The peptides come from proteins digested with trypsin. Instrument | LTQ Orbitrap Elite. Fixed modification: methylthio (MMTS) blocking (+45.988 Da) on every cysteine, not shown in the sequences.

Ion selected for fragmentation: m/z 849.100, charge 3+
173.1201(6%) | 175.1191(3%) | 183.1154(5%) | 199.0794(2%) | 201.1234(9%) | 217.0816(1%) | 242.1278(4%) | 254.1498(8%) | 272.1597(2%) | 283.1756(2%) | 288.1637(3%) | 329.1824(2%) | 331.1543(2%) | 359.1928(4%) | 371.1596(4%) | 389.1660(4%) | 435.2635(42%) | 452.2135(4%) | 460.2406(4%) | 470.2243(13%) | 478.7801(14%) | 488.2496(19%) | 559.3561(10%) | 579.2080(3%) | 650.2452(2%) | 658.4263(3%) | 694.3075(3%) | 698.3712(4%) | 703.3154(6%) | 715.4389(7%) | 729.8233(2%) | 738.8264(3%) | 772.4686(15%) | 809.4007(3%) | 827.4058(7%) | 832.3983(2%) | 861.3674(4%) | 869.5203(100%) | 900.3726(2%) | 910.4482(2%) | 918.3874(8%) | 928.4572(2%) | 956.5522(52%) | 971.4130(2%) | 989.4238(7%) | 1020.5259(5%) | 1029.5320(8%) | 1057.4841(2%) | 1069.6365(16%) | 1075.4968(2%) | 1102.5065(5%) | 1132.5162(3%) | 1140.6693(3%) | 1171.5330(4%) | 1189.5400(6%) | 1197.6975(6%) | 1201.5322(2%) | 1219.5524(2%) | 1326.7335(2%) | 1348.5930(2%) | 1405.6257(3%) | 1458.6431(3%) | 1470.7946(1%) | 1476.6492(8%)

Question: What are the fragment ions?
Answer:
m/z 175.1191: y1
m/z 559.3561: y5
m/z 658.4263: y6
m/z 715.4389: y7
m/z 772.4686: y8
m/z 869.5203: y9
m/z 435.2635: y9²⁺
m/z 956.5522: y10
m/z 478.7801: y10²⁺
m/z 1069.6365: y11
m/z 1140.6693: y12
m/z 1197.6975: y13
m/z 1326.7335: y14
m/z 1470.7946: y16
m/z 1029.5320: y21²⁺
m/z 201.1234: b2
m/z 272.1597: b3
m/z 359.1928: b4
m/z 698.3712: b7
m/z 827.4058: b8
m/z 928.4572: b9
m/z 1075.4968: b10
m/z 1132.5162: b11
m/z 1219.5524: b12
m/z 1348.5930: b13
m/z 1405.6257: b14
m/z 1476.6492: b15
m/z 1020.5259: y21-H2O²⁺
m/z 183.1154: b2-H2O
m/z 254.1498: b3-H2O
m/z 470.2243: b5-H2O
m/z 910.4482: b9-H2O
m/z 1057.4841: b10-H2O
m/z 1201.5322: b12-H2O
m/z 1458.6431: b15-H2O
m/z 217.0816: int(SE)
m/z 329.1824: int(GALS)
m/z 389.1660: int(TASE)

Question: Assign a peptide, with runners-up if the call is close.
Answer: VTASEPLETM(+15.99)GSEGALSPGGVASLLR
How sure: confident, 99%

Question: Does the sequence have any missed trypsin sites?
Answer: No.

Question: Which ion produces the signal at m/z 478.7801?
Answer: It is y10²⁺ at m/z 478.7801: the last 10 residues (SPGGVASLLR), charge 2+.

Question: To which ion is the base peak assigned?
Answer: For m/z 869.5203, the assignment is y9: the last 9 residues (PGGVASLLR), charge 1+.